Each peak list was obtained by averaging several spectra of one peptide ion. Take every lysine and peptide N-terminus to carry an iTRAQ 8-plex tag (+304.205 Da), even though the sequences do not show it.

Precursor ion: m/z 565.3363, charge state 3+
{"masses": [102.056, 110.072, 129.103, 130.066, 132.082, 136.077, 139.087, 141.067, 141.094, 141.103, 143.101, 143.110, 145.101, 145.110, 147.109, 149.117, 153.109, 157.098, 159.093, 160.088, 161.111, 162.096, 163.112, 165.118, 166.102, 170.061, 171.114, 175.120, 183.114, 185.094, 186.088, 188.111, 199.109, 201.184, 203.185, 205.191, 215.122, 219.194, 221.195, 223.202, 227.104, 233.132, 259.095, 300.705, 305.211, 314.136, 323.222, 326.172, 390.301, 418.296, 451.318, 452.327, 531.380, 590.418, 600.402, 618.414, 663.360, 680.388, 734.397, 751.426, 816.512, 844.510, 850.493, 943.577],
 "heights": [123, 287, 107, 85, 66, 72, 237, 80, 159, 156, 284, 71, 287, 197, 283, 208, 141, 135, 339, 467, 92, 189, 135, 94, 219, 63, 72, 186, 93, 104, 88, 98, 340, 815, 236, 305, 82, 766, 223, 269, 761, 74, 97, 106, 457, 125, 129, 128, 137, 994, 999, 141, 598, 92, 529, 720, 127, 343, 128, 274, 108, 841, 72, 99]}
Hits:
- LLSPEVANDK (almost certain, 99%)
Modified residues: only the fixed ones | Formula: C61[13C]14H128N18[15N]2O23 | Monoisotopic mass: 1692.9872 Da | Backbone bonds with an ion: 7 of 9 | Protein: Spermidine/putrescine-binding periplasmic protein (potD, P0AFK9) | Location: 303-312 | Taxon: Escherichia coli
Assignments:
- y1 +K, 451.318
- y3 +ND, 680.388
- y4 +A, 751.426
- y5 +V, 850.493
- b1 +L, 418.296
- b2 +L, 531.380
- b3 +S, 618.414
- b5 +PE, 844.510
- b6 +V, 943.577
- y3-NH3, 663.360
- y4-NH3, 734.397
- b3-H2O, 600.402
- a1, 390.301
- a3, 590.418
- a5, 816.512
- internal SPE, 314.136
- internal PEV, 326.172
- imm. E, 102.056
- tag ion, 305.211
- y1 M+1, 452.327

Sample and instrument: Taxonomy: Escherichia coli. Fragmentation method: HCD.